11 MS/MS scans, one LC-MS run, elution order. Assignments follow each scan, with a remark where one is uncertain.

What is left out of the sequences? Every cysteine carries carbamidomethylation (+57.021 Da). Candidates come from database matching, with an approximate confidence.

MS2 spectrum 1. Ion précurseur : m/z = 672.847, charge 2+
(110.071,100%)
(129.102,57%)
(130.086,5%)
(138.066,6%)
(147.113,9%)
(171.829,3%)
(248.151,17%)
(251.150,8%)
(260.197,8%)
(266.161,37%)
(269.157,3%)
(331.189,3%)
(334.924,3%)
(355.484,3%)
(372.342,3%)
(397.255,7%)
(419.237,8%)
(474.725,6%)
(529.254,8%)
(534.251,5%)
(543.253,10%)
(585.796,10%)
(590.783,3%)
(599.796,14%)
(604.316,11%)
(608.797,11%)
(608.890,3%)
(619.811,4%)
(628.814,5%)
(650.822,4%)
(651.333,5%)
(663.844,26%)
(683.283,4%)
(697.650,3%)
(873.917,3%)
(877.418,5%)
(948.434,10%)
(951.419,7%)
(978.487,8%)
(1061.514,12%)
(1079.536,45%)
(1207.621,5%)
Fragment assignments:
m/z 147.113: y1 +K
m/z 260.197: y2 +L
m/z 397.255: y3 +H
m/z 978.487: y8
m/z 1079.536: y9 +T
m/z 1207.621: y10 +K
m/z 604.316: y10++
m/z 266.161: b2 +HK
m/z 948.434: b8
m/z 474.725: b8++
m/z 543.253: b9++ +H
m/z 599.796: b10++ +L
m/z 129.102: y1-H2O
m/z 130.086: y1-NH3
m/z 1061.514: y9-H2O
m/z 248.151: b2-H2O
m/z 534.251: b9-H2O++
m/z 663.844: parent-H2O++
m/z 251.150: int(HL)
m/z 110.071: immonium H
Ranking:
#1 HKTTITEDHLK with a sodium ion in place of a proton (+21.982 Da) (unlocalised) | 90%
Neutral mass: 1343.679 Da

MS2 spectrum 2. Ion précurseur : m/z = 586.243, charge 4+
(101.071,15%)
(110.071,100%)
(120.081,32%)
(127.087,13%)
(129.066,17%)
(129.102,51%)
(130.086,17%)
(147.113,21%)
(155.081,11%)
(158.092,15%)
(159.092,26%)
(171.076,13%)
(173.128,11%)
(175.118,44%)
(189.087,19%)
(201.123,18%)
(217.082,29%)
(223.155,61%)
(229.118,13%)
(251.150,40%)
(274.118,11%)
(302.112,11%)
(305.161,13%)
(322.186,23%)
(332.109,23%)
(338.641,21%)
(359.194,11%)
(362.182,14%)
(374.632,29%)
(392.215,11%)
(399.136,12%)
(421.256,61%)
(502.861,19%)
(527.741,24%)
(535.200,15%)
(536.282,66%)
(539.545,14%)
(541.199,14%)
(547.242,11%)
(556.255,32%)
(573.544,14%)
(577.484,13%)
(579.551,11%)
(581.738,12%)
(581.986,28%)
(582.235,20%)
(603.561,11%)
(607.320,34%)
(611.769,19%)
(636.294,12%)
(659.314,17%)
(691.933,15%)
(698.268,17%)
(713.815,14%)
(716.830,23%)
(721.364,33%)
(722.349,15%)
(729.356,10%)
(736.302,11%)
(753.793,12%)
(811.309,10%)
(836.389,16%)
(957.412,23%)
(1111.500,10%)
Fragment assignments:
m/z 175.118: y1 +R
m/z 322.186: y2 +F
m/z 421.256: y3 +V
m/z 536.282: y4 +D
m/z 607.320: y5 +A
m/z 721.364: y6 +N
m/z 836.389: y7 +D
m/z 251.150: b2 +HI
m/z 374.632: b6++
m/z 753.793: b15++
m/z 502.861: b15+++
m/z 811.309: b16++ +D
m/z 541.199: b16+++
m/z 158.092: y1-NH3
m/z 305.161: y2-NH3
m/z 223.155: a2
m/z 581.738: parent-H2O++++
m/z 581.986: parent-NH3++++
m/z 101.071: immonium Q
m/z 110.071: immonium H
m/z 120.081: immonium F
m/z 582.235: parent-NH3++++ isotope
Ranking:
#1 HIEQSDQGCGGGGGKDNADVFR, carrying a calcium ion in place of two protons (+37.947 Da) at an undetermined site | 40%
Neutral mass: 2340.943 Da

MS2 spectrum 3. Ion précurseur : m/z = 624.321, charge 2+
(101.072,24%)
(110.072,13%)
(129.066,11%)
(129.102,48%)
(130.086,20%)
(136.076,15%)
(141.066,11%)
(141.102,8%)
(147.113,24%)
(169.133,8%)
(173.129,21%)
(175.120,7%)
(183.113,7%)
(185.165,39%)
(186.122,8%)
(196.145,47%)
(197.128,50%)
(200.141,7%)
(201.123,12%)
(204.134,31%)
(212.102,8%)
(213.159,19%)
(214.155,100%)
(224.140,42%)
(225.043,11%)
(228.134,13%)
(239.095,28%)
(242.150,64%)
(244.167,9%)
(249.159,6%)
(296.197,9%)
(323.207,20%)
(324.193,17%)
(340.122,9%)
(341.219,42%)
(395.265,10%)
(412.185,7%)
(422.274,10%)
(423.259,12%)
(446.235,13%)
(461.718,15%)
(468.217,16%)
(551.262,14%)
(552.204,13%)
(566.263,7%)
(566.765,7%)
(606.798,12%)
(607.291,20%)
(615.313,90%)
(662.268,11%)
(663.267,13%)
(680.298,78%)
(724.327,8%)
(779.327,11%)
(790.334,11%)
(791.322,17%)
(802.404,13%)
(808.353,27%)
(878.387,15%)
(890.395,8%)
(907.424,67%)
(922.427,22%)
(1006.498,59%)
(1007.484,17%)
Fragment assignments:
m/z 147.113: y1 +K
m/z 204.134: y2 +G
m/z 446.235: y4 +NQ
m/z 680.298: y6 +PD[+21.9819]
m/z 808.353: y7 +Q
m/z 907.424: y8 +V
m/z 1006.498: y9 +V
m/z 242.150: b2 +QL
m/z 341.219: b3 +V
m/z 802.404: b7
m/z 129.102: y1-H2O
m/z 130.086: y1-NH3
m/z 186.122: y2-H2O
m/z 663.267: y6-NH3
m/z 791.322: y7-NH3
m/z 890.395: y8-NH3
m/z 224.140: b2-H2O
m/z 323.207: b3-H2O
m/z 324.193: b3-NH3
m/z 422.274: b4-H2O
m/z 423.259: b4-NH3
m/z 101.072: a1
m/z 214.155: a2
m/z 615.313: parent-H2O++
m/z 185.165: int(LV-CO)
m/z 200.141: int(VQ-CO)
m/z 213.159: int(LV)
m/z 228.134: int(VQ)
Ranking:
#1 QLVVQPDNQGK with a sodium ion in place of a proton (+21.982 Da); the site is not settled | 90%
Protein match: Thyroxine-binding globulin (LOC106580072, A0A1S3NL72)
Protein's organism: Salmo salar
Neutral mass: 1246.627 Da

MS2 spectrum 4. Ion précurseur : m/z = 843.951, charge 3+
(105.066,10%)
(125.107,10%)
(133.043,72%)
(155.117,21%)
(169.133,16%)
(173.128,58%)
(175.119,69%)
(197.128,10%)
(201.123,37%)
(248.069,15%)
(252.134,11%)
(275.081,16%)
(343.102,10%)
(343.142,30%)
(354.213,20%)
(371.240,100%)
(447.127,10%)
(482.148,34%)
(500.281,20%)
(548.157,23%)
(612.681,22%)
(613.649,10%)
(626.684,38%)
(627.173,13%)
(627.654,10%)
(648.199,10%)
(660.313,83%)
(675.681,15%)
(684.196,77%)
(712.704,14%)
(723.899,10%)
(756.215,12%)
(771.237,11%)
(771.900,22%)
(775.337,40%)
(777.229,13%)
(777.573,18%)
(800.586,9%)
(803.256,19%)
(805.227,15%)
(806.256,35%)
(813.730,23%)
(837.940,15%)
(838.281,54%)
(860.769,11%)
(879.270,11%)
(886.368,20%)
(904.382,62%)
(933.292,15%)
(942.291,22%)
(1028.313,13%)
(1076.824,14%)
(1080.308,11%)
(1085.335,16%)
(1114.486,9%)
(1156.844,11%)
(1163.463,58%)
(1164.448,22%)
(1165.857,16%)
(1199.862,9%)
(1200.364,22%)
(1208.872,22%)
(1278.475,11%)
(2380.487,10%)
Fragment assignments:
m/z 175.119: y1 +R
m/z 371.240: y3 +PV
m/z 500.281: y4 +E
m/z 660.313: y5 +C
m/z 775.337: y6 +D
m/z 904.382: y7 +E
m/z 1163.463: y10 +GSD
m/z 1278.475: y11 +D
m/z 803.256: y13++ +CE[+37.9469]
m/z 860.769: y14++ +D
m/z 942.291: y15++ +Y
m/z 1028.313: y17++ +GD
m/z 1085.335: y18++ +N
m/z 723.899: y18+++
m/z 1208.872: y20++ +SC
m/z 806.256: y20+++
m/z 201.123: b2 +LS
m/z 354.213: y3-NH3
m/z 886.368: y7-H2O
m/z 933.292: y15-H2O++
m/z 1076.824: y18-NH3++
m/z 1156.844: y19-NH3++
m/z 1199.862: y20-H2O++
m/z 1200.364: y20-NH3++
m/z 343.142: b3-H2O
m/z 173.128: a2
m/z 837.940: parent-H2O+++
m/z 838.281: parent-NH3+++
m/z 169.133: int(PV-CO)
m/z 197.128: int(PV)
m/z 248.069: int(SC)
m/z 275.081: int(CN)
m/z 447.127: int(CNGD)
m/z 133.043: immonium C(cam)
Ranking:
#1 LSCNGDYDCEDGSDEDCEPVR + a calcium ion in place of two protons (+37.947 Da) (site open) | 90%
Protein match: Complement component C9 (c9, A0A1S3LT49)
Protein's organism: Salmo salar
Neutral mass: 2528.831 Da

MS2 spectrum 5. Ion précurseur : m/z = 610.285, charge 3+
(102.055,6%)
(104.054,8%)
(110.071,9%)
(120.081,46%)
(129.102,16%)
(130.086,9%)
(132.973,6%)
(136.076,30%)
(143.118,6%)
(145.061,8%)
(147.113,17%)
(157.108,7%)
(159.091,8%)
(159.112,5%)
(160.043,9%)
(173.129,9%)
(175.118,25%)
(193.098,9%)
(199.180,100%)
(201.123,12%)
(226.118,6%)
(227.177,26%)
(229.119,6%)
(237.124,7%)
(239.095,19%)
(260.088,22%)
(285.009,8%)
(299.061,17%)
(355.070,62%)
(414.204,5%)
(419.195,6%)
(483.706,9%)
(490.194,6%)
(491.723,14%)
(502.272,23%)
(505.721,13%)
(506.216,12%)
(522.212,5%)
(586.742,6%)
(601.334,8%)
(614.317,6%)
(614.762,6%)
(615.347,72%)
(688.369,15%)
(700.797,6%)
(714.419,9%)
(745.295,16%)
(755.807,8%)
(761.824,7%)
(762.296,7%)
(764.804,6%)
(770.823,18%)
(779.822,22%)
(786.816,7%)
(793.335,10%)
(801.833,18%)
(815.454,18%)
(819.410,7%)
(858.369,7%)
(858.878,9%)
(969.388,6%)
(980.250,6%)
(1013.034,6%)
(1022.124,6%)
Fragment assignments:
m/z 175.118: y1 +R
m/z 502.272: y4 +AQQ
m/z 601.334: y5 +V
m/z 688.369: y6 +S
m/z 819.410: y7 +M
m/z 745.295: y13++
m/z 801.833: y14++ +L
m/z 858.369: y15++ +I
m/z 227.177: b2 +II
m/z 157.108: y1-H2O
m/z 414.204: y3-NH3
m/z 793.335: y14-NH3++
m/z 199.180: a2
m/z 102.055: immonium E
m/z 104.054: immonium M
m/z 858.878: y15++ isotope
Ranking:
#1 IILSADETEMSVAQQR with a calcium ion in place of two protons (+37.947 Da) (unlocalised) | 90%
Protein match: Leucine-rich repeat-containing protein DDB_G0290503 isoform X1 (LOC106569441, A0ABM3CUI0)
Protein's organism: Salmo salar
Neutral mass: 1827.833 Da

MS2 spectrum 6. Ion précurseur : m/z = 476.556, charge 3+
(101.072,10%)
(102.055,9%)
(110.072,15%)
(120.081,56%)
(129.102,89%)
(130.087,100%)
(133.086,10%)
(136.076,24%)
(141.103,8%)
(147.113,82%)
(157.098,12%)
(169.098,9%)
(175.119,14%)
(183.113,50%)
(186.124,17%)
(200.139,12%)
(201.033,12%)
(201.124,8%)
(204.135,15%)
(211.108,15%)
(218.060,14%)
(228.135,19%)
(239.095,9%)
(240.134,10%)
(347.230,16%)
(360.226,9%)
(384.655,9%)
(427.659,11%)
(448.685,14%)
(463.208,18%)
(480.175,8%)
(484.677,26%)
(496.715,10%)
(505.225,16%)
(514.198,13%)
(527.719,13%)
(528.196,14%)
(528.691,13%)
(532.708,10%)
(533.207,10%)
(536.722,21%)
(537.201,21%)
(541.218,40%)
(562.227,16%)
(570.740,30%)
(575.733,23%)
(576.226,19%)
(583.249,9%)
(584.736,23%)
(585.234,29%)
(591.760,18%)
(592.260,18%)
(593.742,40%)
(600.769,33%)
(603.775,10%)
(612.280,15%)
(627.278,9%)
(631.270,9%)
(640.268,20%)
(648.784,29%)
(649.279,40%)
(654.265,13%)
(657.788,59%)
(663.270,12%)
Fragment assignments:
m/z 147.113: y1 +K
m/z 347.230: y3 +SL
m/z 600.769: y11++
m/z 657.788: y12++ +N
m/z 228.135: b2 +LN
m/z 129.102: y1-H2O
m/z 130.087: y1-NH3
m/z 591.760: y11-H2O++
m/z 648.784: y12-H2O++
m/z 649.279: y12-NH3++
m/z 211.108: b2-NH3
m/z 200.139: a2
m/z 592.260: y11-H2O++ isotope
Ranking:
#1 LNGAEICIGDSLK with a calcium ion in place of two protons (+37.947 Da) (unlocalised) | 30%
Neutral mass: 1426.646 Da

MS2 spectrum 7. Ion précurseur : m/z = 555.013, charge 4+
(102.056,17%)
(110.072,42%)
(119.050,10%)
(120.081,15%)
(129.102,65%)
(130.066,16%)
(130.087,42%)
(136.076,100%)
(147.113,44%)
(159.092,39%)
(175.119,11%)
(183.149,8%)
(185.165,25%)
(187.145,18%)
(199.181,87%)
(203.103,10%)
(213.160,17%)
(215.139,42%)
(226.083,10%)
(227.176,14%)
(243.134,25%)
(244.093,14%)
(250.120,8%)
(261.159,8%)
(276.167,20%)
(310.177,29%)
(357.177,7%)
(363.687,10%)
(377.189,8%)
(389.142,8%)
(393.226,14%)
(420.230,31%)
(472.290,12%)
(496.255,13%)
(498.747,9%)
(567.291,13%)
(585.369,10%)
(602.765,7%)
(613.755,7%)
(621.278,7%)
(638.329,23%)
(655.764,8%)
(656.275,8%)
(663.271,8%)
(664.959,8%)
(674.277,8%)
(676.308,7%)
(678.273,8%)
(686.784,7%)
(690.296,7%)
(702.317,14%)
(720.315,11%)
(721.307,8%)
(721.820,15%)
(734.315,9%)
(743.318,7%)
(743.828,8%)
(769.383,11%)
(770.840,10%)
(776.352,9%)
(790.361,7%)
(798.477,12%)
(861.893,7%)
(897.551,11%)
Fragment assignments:
m/z 147.113: y1 +K
m/z 310.177: y2 +Y
m/z 496.255: y3 +W
m/z 567.291: y4 +A
m/z 638.329: y5 +A
m/z 686.784: y11++
m/z 621.278: y15+++
m/z 227.176: b2 +LL
m/z 790.361: b13++
m/z 129.102: y1-H2O
m/z 130.087: y1-NH3
m/z 602.765: y10-NH3++
m/z 678.273: y11-NH3++
m/z 734.315: y12-H2O++
m/z 199.181: a2
m/z 185.165: int(VI-CO)
m/z 213.160: int(VI)
m/z 215.139: int(LE-CO)
m/z 226.083: int(EN-H2O)
m/z 243.134: int(LE)
m/z 244.093: int(EN)
m/z 357.177: int(LEN)
m/z 102.056: immonium E
m/z 110.072: immonium H
m/z 136.076: immonium Y
m/z 159.092: immonium W
Ranking:
#1 LLENYVIEQCTGHAAWYK with a sodium ion in place of a proton (+21.982 Da); the site is not settled | 90%
Protein match: Lectin (LOC106597314, A0A1S3QVR5)
Protein's organism: Salmo salar
Neutral mass: 2216.023 Da

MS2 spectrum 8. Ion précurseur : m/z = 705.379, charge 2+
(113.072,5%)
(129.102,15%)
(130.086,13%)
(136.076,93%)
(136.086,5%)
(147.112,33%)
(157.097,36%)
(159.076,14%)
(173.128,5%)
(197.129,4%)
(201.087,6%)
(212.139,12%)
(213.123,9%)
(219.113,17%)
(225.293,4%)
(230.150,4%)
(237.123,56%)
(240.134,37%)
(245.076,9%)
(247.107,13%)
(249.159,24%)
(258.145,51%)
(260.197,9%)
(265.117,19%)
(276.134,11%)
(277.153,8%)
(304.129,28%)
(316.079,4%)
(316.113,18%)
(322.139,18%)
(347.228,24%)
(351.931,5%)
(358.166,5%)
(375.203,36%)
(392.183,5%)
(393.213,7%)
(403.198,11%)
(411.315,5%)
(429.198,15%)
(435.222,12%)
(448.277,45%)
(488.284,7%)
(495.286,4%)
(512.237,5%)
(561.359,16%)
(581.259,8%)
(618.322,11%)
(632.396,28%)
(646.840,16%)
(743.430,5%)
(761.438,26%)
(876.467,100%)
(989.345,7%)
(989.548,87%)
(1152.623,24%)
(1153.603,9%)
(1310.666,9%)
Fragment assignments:
m/z 147.112: y1 +K
m/z 260.197: y2 +I
m/z 347.228: y3 +S
m/z 448.277: y4 +T
m/z 561.359: y5 +I
m/z 632.396: y6 +A
m/z 761.438: y7 +E
m/z 876.467: y8 +D
m/z 989.548: y9 +L
m/z 1152.623: y10 +Y
m/z 1310.666: y12 +GT
m/z 157.097: b2 +VG
m/z 258.145: b3 +T
m/z 130.086: y1-NH3
m/z 743.430: y7-H2O
m/z 618.322: y11-H2O++
m/z 646.840: y12-H2O++
m/z 240.134: b3-H2O
m/z 403.198: b4-H2O
m/z 129.102: a2
m/z 230.150: a3
m/z 159.076: int(GT)
m/z 201.087: int(EA)
m/z 237.123: int(TY-CO)
m/z 245.076: int(DE)
m/z 247.107: int(TY-H2O)
m/z 249.159: int(YL-CO)
m/z 265.117: int(TY)
m/z 277.153: int(YL)
m/z 304.129: int(GTY-H2O)
m/z 316.113: int(DEA)
m/z 322.139: int(GTY)
m/z 392.183: int(YLD)
m/z 429.198: int(LDEA)
m/z 435.222: int(GTYL)
m/z 136.076: immonium Y
Ranking:
#1 VGTYLDEAITSIK | 99%
Backbone bonds with an ion: 12 of 12
Neutral mass: 1408.743 Da
Order not fixed by the main ion series: none

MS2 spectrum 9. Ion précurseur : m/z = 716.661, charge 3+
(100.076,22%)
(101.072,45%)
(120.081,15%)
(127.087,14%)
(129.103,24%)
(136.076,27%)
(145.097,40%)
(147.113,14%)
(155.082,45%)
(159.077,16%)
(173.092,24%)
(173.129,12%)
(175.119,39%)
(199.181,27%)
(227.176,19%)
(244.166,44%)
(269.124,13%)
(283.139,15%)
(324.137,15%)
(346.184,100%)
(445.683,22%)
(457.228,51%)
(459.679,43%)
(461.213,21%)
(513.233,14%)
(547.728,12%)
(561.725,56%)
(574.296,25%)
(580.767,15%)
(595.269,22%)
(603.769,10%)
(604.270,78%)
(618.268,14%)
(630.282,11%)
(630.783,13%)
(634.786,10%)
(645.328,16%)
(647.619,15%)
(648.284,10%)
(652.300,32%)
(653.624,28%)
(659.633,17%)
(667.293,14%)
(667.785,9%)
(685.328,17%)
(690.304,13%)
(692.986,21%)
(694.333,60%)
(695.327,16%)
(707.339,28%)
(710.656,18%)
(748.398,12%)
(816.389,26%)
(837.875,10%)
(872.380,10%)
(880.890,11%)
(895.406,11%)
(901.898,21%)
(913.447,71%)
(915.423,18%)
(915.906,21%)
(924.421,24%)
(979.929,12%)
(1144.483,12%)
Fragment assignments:
m/z 175.119: y1 +R
m/z 346.184: y3 +GN
m/z 461.213: y4 +D
m/z 574.296: y5 +I
m/z 645.328: y6 +A
m/z 816.389: y8 +GN
m/z 913.447: y9 +P
m/z 457.228: y9++
m/z 880.890: y16++
m/z 924.421: y17++ +S
m/z 692.986: y19+++ +TQ
m/z 173.092: b2 +AT
m/z 690.304: y13-H2O++
m/z 872.380: y16-NH3++
m/z 915.423: y17-H2O++
m/z 915.906: y17-NH3++
m/z 979.929: y18-NH3++
m/z 155.082: b2-H2O
m/z 283.139: b3-H2O
m/z 145.097: a2
m/z 710.656: parent-H2O+++
m/z 269.124: int(PGN)
m/z 101.072: immonium Q
m/z 120.081: immonium F
m/z 136.076: immonium Y
Ranking:
#1 ATQSSLYEFGIPGNAIDGNR plus a calcium ion in place of two protons (+37.947 Da), site not determined | 90%
Protein match: Uncharacterized protein isoform X1 (LOC106581121, A0A1S3NSH8)
Protein's organism: Salmo salar
Neutral mass: 2146.961 Da

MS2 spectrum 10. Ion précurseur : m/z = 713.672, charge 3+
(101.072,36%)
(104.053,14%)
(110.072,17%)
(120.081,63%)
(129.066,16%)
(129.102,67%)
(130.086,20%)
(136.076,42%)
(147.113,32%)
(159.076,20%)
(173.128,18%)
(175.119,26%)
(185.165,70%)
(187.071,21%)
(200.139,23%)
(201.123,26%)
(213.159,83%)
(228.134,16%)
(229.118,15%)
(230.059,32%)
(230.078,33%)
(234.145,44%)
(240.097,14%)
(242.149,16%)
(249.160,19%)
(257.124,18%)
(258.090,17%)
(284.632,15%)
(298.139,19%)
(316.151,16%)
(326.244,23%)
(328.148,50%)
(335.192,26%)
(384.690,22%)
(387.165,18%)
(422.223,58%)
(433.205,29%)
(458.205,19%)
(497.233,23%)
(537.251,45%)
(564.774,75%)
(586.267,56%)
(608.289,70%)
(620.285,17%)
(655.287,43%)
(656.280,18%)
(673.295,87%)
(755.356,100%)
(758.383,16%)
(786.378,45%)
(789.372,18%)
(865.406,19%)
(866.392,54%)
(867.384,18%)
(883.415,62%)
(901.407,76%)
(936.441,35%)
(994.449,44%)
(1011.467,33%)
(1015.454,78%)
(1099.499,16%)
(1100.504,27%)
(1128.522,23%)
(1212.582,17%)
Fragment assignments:
m/z 147.113: y1 +K
m/z 234.145: y2 +S
m/z 335.192: y3 +T
m/z 422.223: y4 +S
m/z 537.251: y5 +D
m/z 608.289: y6 +A
m/z 755.356: y7 +F
m/z 883.415: y8 +Q
m/z 1011.467: y9 +Q
m/z 458.205: b4
m/z 586.267: b5 +Q
m/z 673.295: b6 +S
m/z 786.378: b7 +L
m/z 901.407: b8 +D
m/z 1015.454: b9 +N
m/z 1128.522: b10 +L
m/z 129.102: y1-H2O
m/z 130.086: y1-NH3
m/z 865.406: y8-H2O
m/z 866.392: y8-NH3
m/z 433.205: y8-H2O++
m/z 994.449: y9-NH3
m/z 497.233: y9-H2O++
m/z 258.090: b2-H2O
m/z 655.287: b6-H2O
m/z 758.383: a7
m/z 159.076: int(AD-CO)
m/z 173.128: int(SL-CO)
m/z 187.071: int(AD)
m/z 200.139: int(NL-CO)
m/z 201.123: int(SL)
m/z 228.134: int(NL)
m/z 229.118: int(LD)
m/z 230.078: int(DN)
m/z 242.149: int(QL)
m/z 257.124: int(QQ)
m/z 298.139: int(SLD-H2O)
m/z 316.151: int(SLD)
m/z 101.072: immonium Q
m/z 104.053: immonium M
m/z 120.081: immonium F
Ranking:
#1 M[+15.9949]QLS[-18.0106]QSLDNLQQFADSTSK | 45%
#2 M[+15.9949]QLSQS[-18.0106]LDNLQQFADSTSK | 30%
Same sequence; the site is what is uncertain.
Neutral mass: 2137.994 Da

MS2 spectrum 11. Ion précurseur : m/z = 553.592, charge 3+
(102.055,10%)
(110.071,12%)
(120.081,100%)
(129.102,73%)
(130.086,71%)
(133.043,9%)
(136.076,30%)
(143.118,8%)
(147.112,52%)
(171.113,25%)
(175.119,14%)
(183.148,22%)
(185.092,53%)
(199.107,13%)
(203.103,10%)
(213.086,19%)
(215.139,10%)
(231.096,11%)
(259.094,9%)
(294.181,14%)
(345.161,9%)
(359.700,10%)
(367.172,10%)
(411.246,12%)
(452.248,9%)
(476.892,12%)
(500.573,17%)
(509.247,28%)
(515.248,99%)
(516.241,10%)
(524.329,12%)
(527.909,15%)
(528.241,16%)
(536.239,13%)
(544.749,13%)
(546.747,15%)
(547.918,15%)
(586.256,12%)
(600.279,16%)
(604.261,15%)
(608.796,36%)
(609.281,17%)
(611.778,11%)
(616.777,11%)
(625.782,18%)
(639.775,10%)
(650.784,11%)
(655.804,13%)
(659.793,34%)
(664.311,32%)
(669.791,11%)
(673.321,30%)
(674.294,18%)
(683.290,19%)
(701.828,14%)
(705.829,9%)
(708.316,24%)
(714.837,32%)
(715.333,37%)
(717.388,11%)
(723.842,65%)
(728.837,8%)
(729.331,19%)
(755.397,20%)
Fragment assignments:
m/z 147.112: y1 +K
m/z 294.181: y2 +F
m/z 452.248: y4 +AS
m/z 608.796: y12++
m/z 673.321: y13++ +E
m/z 723.842: y14++ +T
m/z 515.248: y15+++ +P
m/z 213.086: b2 +DP
m/z 129.102: y1-H2O
m/z 130.086: y1-NH3
m/z 600.279: y12-NH3++
m/z 664.311: y13-H2O++
m/z 714.837: y14-H2O++
m/z 715.333: y14-NH3++
m/z 185.092: a2
m/z 547.918: parent-NH3+++
m/z 143.118: int(VA-CO)
m/z 171.113: int(VA)
m/z 199.107: int(PT)
m/z 203.103: int(TE-CO)
m/z 231.096: int(TE)
m/z 102.055: immonium E
m/z 120.081: immonium F
Ranking:
#1 DPTESVAIGAVEASFK plus a calcium ion in place of two protons (+37.947 Da), site not determined | 35%
Neutral mass: 1657.754 Da

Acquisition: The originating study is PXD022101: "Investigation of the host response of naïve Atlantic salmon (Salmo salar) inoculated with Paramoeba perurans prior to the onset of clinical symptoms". Species of origin: Salmo salar. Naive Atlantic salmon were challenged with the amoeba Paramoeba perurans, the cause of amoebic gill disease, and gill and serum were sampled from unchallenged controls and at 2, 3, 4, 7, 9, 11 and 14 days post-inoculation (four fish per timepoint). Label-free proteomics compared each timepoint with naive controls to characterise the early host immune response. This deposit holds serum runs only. Sample details: material: blood serum. Protease: trypsin. Mass spectrometer: Q Exactive. Fragmentation method: HCD.